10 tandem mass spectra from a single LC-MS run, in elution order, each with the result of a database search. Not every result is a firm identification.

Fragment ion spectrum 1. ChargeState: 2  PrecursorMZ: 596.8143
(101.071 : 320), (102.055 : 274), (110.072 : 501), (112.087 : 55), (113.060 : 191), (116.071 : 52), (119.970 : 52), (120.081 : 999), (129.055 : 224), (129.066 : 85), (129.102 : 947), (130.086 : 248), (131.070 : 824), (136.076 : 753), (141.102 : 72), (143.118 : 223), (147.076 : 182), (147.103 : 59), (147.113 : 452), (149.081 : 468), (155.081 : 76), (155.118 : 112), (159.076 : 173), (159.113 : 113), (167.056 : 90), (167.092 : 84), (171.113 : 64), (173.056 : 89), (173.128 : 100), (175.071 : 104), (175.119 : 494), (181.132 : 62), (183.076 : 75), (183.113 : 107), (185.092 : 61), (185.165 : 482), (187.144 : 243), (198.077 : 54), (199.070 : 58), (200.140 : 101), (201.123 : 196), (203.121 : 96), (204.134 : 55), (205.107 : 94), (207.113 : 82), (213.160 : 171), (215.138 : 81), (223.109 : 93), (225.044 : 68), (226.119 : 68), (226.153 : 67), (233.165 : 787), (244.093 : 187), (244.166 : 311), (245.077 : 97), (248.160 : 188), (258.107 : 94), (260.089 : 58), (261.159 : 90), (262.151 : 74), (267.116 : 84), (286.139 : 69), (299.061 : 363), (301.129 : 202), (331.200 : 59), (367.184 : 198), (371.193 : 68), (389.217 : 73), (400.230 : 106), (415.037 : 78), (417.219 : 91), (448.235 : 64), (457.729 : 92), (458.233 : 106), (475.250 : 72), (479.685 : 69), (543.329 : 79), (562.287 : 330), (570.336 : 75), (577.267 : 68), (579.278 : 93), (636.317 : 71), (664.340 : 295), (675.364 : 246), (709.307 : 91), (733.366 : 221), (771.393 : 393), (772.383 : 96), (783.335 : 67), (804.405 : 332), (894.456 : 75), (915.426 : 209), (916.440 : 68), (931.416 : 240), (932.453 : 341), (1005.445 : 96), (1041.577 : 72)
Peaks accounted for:
y1: 147.11
y2: 244.17
y3: 331.20
y5: 475.25
y6: 562.29
y7: 675.36
y8: 804.41
y9: 932.45
b2: 261.16
b3: 389.22
y1-H2O: 129.10
y1-NH3: 130.09
y2-H2O: 226.15
y9-NH3: 915.43
y9-H2O++: 457.73
a2: 233.17
internal IQE: 371.19
Q immonium: 101.07
E immonium: 102.06
F immonium: 120.08
y9-H2O++ isotope: 458.23
Possible identities:
- FIQELSGSSPK	secure, 99%

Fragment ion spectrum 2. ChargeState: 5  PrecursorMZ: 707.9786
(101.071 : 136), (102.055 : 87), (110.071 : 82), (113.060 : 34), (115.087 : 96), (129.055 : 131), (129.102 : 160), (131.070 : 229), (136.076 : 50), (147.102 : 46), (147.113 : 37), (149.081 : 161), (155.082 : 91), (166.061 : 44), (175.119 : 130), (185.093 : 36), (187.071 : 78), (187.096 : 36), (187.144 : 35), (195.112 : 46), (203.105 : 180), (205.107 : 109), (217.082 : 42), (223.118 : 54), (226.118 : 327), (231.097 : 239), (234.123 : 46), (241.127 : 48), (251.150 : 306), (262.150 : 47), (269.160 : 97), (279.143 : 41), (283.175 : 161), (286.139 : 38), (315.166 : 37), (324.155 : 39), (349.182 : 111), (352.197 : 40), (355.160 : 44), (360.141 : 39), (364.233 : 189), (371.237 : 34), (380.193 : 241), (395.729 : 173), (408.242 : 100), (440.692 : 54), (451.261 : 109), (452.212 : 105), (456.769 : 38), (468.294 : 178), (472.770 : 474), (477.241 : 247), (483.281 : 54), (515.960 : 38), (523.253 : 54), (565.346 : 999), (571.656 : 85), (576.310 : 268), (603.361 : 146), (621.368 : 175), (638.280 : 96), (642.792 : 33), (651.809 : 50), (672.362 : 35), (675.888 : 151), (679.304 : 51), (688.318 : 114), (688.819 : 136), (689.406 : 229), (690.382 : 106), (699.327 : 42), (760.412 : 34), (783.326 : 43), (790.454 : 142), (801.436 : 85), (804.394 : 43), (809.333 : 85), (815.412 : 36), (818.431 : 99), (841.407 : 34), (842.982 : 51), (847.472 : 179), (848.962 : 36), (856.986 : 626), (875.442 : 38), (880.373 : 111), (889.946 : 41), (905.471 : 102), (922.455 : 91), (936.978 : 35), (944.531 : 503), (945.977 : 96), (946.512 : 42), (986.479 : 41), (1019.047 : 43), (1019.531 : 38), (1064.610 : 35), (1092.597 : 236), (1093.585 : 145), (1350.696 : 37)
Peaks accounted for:
y1: 175.12
y3: 371.24
y4: 468.29
y5: 565.35
y5++: 283.18
y7: 790.45
y7++: 395.73
y8: 847.47
y9: 944.53
y9++: 472.77
y16++: 815.41
y26+++: 875.44
b2: 251.15
b3: 364.23
b5: 621.37
b7++: 408.24
b8++: 456.77
b12++: 675.89
b13+++: 483.28
b16++: 856.99
b16+++: 571.66
y4-NH3: 451.26
b5-H2O: 603.36
internal PG: 155.08
internal AD: 187.07
internal PP: 195.11
internal QP: 226.12
internal EPP: 324.16
internal PEQ: 355.16
internal PGPQ: 380.19
internal PPEQ: 452.21
internal PPEQA: 523.25
internal PPEQAD: 638.28
Q immonium: 101.07
E immonium: 102.06
H immonium: 110.07
Possible identities:
- LHLKEPPPPGRQPPPAPPEQADGNAPGPQPPPVR	probable, 90%
Looks chimeric with: TEELNKEVASNSELVQSSR [z=3] - b2 231.10, y2 262.15, y3 349.18, b3 360.14, y4 477.24, y5 576.31, y7 818.43, y8 905.47

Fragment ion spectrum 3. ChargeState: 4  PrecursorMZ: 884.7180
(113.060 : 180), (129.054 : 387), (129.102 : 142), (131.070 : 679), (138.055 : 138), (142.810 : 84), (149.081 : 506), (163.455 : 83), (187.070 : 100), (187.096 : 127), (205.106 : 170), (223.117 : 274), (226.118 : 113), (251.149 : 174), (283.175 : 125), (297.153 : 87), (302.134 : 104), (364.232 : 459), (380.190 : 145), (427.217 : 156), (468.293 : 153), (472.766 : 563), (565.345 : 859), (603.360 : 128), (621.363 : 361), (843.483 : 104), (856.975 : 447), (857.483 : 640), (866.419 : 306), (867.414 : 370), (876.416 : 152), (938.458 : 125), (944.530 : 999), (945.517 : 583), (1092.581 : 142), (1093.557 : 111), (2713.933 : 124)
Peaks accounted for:
y4: 468.29
y5: 565.35
y5++: 283.18
y9: 944.53
y9++: 472.77
y22++: 1093.56
b2: 251.15
b3: 364.23
b5: 621.36
b16++: 856.98
b5-H2O: 603.36
b18-NH3++: 945.52
internal AD: 187.07
internal QP: 226.12
internal PGPQ: 380.19
b16++ isotope: 857.48
Possible identities:
- LHLKEPPPPGRQPPPAPPEQADGNAPGPQPPPVR	uncertain, 60%
- anything else	uncertain, 40%

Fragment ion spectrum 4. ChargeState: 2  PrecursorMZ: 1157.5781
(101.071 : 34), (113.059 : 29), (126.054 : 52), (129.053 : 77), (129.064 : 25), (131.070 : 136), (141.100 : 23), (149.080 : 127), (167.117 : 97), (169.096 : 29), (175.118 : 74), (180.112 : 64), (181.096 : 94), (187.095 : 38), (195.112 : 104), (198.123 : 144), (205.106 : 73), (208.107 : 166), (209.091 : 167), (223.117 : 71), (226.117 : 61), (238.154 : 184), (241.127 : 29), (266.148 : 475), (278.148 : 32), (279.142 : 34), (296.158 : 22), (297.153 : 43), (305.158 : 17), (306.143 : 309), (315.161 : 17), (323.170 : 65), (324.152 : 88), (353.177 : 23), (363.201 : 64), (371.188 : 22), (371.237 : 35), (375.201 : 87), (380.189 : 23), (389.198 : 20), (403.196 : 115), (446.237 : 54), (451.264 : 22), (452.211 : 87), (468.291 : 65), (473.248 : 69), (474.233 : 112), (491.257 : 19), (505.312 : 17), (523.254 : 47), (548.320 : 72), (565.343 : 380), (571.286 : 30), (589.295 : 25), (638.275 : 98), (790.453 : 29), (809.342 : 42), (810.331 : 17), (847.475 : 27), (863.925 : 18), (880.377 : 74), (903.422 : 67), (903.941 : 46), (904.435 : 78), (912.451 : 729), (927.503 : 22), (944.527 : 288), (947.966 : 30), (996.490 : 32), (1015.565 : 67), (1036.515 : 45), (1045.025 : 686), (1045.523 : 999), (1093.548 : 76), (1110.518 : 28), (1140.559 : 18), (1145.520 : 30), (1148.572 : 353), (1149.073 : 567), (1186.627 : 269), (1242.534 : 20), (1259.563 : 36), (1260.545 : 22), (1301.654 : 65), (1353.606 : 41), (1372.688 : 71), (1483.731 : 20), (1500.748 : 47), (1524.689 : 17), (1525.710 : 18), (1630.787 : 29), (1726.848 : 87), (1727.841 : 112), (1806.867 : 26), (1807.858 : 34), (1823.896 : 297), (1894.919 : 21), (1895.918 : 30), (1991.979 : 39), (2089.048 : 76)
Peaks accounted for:
y1: 175.12
y3: 371.24
y4: 468.29
y5: 565.34
y7: 790.45
y8: 847.48
y9: 944.53
y10: 1015.57
y12: 1186.63
y13: 1301.65
y14: 1372.69
y15: 1500.75
y17: 1726.85
y17++: 863.93
y18: 1823.90
y18++: 912.45
y19: 1894.92
y19++: 947.97
y20: 1991.98
y20++: 996.49
y21: 2089.05
y21++: 1045.03
y22++: 1093.55
b2: 226.12
b3: 323.17
b5: 491.26
b16: 1524.69
y4-NH3: 451.26
y5-NH3: 548.32
y9-NH3: 927.50
y15-NH3: 1483.73
y18-NH3: 1806.87
y18-NH3++: 903.94
y21-NH3++: 1036.52
b2-H2O: 208.11
b2-NH3: 209.09
b3-H2O: 305.16
b3-NH3: 306.14
b4-NH3: 403.20
b5-H2O: 473.25
b5-NH3: 474.23
b6-NH3: 571.29
b11-H2O: 1110.52
b14-NH3: 1353.61
a1: 101.07
a2: 198.12
precursor-H2O++: 1148.57
precursor-NH3++: 1149.07
internal PA-CO: 141.10
internal PP-CO: 167.12
internal PA: 169.10
internal PP: 195.11
internal PPA: 266.15
internal PPE: 324.15
internal PPPA: 363.20
internal PGPQ: 380.19
internal PPEQ: 452.21
internal PPAPPE: 589.30
internal PPEQAD: 638.28
y18-NH3++ isotope: 904.44
y21++ isotope: 1045.52
y17 isotope: 1727.84
y18-NH3 isotope: 1807.86
y19 isotope: 1895.92
Possible identities:
- QPPPAPPEQADGNAPGPQPPPVR	secure, 99%

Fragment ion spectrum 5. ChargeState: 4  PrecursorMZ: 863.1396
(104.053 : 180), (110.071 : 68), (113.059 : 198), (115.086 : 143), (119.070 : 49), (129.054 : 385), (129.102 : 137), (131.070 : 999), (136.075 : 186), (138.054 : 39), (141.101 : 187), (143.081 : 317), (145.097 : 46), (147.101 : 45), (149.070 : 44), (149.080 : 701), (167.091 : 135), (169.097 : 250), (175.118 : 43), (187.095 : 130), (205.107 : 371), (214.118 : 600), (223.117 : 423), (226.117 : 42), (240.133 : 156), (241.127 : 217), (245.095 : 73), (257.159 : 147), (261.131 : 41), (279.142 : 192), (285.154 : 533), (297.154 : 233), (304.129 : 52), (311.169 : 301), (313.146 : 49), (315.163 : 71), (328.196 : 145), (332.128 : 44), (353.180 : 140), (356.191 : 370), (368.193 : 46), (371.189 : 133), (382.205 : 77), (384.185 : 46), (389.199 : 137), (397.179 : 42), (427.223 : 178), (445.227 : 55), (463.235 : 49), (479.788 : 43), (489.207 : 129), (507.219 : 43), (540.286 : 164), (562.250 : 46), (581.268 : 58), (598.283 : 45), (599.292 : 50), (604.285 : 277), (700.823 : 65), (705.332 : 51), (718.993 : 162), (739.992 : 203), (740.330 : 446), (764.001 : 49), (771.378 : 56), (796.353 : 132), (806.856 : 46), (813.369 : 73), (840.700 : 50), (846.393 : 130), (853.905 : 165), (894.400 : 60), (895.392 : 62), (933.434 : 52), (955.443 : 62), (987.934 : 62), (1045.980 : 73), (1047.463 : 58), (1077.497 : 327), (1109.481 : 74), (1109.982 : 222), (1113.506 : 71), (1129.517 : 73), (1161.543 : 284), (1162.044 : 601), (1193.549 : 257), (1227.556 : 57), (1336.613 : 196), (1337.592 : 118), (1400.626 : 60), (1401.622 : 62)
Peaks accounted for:
y1: 175.12
y6: 604.29
y7++: 384.19
y8: 895.39
y13: 1400.63
y13++: 700.82
y16++: 894.40
y20++: 1109.48
y20+++: 739.99
y22++: 1193.55
b2: 143.08
b3: 214.12
b4: 285.15
b5: 356.19
b6: 427.22
b9: 598.28
b12: 933.43
b14: 1161.54
y6-CH4SO: 540.29
y10-H2O: 1077.50
y25-NH3++: 1336.61
a2: 115.09
a4: 257.16
a5: 328.20
internal TAM: 304.13
internal PM[Oxidation]S: 332.13
M immonium: 104.05
H immonium: 110.07
Y immonium: 136.08
y20+++ isotope: 740.33
y13 isotope: 1401.62
Possible identities:
- AAAAAAGGGYTAMPAPM[Oxidation]SVYSHPAHAEQYPGGM[Oxidation]AR	probable, 85%
- anything else	outside chance, 15%

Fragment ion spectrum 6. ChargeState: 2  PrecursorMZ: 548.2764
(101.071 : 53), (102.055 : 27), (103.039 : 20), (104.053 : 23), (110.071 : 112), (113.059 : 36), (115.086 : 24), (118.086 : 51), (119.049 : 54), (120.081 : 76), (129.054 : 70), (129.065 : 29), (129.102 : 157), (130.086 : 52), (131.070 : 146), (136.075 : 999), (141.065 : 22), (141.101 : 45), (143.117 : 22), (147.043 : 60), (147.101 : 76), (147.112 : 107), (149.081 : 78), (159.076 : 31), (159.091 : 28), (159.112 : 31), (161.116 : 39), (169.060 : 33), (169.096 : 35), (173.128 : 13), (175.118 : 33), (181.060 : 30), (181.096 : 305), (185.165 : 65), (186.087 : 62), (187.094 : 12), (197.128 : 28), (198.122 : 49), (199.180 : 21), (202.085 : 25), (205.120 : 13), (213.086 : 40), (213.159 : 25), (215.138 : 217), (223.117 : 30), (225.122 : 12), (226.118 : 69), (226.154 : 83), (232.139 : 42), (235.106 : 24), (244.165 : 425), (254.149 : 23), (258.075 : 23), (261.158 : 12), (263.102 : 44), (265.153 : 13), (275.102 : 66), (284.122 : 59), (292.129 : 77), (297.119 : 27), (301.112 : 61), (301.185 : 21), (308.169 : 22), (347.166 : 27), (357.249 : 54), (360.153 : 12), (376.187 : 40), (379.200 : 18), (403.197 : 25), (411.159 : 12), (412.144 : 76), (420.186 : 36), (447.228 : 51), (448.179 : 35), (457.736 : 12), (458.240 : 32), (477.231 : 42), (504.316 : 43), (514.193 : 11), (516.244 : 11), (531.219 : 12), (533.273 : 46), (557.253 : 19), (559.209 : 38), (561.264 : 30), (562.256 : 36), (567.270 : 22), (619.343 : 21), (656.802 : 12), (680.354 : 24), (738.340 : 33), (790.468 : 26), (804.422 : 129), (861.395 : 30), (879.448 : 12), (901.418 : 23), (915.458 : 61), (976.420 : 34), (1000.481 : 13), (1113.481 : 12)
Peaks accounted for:
y1: 147.11
y2: 244.17
y3: 357.25
y4: 504.32
y5: 619.34
y7: 804.42
b2: 292.13
y1-H2O: 129.10
y1-NH3: 130.09
y2-H2O: 226.15
y8-NH3: 915.46
y8-H2O++: 457.74
b2-NH3: 275.10
internal GQD: 301.11
internal DFL: 376.19
internal GQDF: 448.18
Q immonium: 101.07
F immonium: 120.08
Y immonium: 136.08
Possible identities:
- YQGQDFLPK	secure, 99%

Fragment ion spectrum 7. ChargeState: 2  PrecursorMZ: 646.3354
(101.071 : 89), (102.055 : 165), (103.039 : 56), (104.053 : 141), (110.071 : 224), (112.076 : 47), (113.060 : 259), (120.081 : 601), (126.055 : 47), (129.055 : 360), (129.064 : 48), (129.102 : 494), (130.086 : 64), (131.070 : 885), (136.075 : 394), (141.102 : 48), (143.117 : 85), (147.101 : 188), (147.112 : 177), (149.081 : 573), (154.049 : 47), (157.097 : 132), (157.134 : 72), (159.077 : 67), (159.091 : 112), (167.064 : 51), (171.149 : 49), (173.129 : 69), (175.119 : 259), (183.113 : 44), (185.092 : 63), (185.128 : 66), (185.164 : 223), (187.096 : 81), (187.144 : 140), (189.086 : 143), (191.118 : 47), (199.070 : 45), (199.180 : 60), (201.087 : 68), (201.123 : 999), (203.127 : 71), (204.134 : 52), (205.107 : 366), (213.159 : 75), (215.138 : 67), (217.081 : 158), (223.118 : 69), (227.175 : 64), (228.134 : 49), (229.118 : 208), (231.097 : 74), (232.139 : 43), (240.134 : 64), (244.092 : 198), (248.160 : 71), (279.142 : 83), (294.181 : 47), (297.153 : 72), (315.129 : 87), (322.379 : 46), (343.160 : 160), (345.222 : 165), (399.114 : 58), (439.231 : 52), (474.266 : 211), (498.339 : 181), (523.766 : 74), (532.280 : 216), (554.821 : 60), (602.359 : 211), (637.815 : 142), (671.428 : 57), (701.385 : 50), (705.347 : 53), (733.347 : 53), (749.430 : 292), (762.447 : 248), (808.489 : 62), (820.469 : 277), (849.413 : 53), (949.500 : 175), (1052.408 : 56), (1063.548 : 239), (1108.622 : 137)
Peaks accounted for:
y1: 175.12
y2: 232.14
y3: 345.22
y4: 474.27
y5: 602.36
y6: 749.43
y7: 820.47
y8: 949.50
y9: 1063.55
y9++: 532.28
b2: 229.12
b3: 343.16
y9-NH3++: 523.77
a2: 201.12
precursor-NH3++: 637.82
internal NEA: 315.13
E immonium: 102.06
F immonium: 120.08
Possible identities:
- DINEAFKELGR	secure, 99%

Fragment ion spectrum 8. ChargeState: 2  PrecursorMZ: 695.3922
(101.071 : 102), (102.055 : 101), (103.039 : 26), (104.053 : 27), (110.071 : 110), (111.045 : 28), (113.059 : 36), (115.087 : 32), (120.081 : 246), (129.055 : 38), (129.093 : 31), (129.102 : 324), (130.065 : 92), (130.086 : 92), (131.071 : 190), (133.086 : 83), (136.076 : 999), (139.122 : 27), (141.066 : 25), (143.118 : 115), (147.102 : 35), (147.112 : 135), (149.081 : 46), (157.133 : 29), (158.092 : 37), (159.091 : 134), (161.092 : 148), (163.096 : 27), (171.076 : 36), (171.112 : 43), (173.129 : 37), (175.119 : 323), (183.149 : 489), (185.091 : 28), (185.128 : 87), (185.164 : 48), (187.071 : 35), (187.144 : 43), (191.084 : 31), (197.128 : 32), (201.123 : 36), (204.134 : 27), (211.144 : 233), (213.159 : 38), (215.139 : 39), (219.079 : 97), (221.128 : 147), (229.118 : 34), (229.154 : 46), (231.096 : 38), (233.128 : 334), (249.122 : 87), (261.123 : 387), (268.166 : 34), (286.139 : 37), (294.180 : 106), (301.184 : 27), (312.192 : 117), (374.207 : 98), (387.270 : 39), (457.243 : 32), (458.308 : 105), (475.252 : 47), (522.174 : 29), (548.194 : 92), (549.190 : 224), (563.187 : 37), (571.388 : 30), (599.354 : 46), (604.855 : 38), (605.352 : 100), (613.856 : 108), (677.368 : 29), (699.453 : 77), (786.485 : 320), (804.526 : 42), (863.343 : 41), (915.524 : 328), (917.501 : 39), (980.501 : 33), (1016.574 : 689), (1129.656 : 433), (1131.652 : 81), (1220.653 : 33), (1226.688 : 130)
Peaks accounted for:
y1: 175.12
y3: 387.27
y4: 458.31
y5: 571.39
y6: 699.45
y7: 786.49
y8: 915.52
y9: 1016.57
y10: 1129.66
y11++: 613.86
b2: 261.12
b3: 374.21
b4: 475.25
y1-NH3: 158.09
y11-H2O++: 604.86
y11-NH3++: 605.35
b4-H2O: 457.24
a2: 233.13
internal LA-CO: 157.13
internal PL-CO: 183.15
internal LA: 185.13
internal LV-CO: 185.16
internal LT-CO: 187.14
internal LT-H2O: 197.13
internal PL: 211.14
internal LV: 213.16
internal LT: 215.14
internal TE: 231.10
internal PLT-H2O: 294.18
internal PLT: 312.19
Q immonium: 101.07
E immonium: 102.06
Y immonium: 136.08
Possible identities:
- YPLTESQLALVR	secure, 99%

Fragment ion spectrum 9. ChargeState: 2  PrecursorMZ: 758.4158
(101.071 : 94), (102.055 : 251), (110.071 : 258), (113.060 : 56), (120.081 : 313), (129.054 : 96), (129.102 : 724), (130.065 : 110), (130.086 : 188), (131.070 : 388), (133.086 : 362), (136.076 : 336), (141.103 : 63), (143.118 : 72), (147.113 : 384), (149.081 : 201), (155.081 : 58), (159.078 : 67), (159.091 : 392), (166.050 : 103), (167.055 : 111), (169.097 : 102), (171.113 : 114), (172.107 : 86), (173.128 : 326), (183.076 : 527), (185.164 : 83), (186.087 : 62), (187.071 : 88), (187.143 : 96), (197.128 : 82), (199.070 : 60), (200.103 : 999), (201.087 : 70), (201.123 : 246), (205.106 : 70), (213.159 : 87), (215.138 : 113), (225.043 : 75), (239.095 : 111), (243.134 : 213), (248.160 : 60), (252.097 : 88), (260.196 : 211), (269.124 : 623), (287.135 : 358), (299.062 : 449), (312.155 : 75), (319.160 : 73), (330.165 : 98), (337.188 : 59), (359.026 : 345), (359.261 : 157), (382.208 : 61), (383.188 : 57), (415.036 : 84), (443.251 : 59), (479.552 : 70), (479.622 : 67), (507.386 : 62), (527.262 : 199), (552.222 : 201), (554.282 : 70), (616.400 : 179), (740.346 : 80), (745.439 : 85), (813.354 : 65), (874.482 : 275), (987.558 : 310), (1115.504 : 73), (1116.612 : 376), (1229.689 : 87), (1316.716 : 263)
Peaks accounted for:
y1: 147.11
y2: 260.20
y3: 359.26
y6: 616.40
y7: 745.44
y8: 874.48
y9: 987.56
y10: 1116.61
y11: 1229.69
y12: 1316.72
b2: 200.10
b3: 287.14
y1-H2O: 129.10
y1-NH3: 130.09
b2-NH3: 183.08
b3-H2O: 269.12
b4-H2O: 382.21
b4-NH3: 383.19
a2: 172.11
internal SIE-H2O: 312.16
internal SIE: 330.17
Q immonium: 101.07
E immonium: 102.06
Possible identities:
- AQSIELEEGSIVLK	secure, 99%

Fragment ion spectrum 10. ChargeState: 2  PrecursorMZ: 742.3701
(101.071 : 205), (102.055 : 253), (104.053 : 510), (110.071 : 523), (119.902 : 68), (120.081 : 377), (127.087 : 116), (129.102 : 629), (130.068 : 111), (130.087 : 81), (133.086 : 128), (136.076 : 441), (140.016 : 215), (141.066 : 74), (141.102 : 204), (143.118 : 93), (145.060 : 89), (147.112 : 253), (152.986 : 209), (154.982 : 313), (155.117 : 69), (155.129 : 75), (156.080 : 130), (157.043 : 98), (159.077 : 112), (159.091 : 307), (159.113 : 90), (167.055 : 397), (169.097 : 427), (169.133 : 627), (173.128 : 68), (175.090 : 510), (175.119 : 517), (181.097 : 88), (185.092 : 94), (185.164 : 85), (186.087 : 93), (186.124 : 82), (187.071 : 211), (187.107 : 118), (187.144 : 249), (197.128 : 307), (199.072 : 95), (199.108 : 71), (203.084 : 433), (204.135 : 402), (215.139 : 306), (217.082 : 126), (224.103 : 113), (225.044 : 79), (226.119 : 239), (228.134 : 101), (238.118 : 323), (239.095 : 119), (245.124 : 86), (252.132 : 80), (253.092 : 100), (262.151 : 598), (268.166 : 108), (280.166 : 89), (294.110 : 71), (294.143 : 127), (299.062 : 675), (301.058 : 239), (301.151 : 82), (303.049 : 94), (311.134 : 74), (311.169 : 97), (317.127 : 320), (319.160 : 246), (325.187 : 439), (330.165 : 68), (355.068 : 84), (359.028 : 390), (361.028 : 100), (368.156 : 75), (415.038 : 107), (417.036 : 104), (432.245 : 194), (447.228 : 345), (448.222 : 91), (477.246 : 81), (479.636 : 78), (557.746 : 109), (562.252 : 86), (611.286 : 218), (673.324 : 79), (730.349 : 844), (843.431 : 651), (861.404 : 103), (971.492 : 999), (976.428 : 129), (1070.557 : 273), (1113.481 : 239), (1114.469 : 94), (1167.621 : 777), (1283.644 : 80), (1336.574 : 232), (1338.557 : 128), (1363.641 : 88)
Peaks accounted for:
y1: 175.12
y5: 673.32
y6: 730.35
y7: 843.43
y8: 971.49
y9: 1070.56
y10: 1167.62
b2: 203.08
b3: 317.13
y8-H2O++: 477.25
a2: 175.09
internal NPV: 311.17
internal PVQ: 325.19
Q immonium: 101.07
M immonium: 104.05
F immonium: 120.08
Y immonium: 136.08
Possible identities:
- MANPVQLGSTYFR	secure, 99%

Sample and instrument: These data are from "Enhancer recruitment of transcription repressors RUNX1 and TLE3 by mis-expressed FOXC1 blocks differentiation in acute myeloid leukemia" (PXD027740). The sample derives from Homo sapiens. Sample conditions: clinical group: acute myeloid leukemia; treatment: FOXC1 antibody pull-down; extract: RIME immunoprecipitate. Proteins were cut into peptides with trypsin. Instrument: Q Exactive, HCD.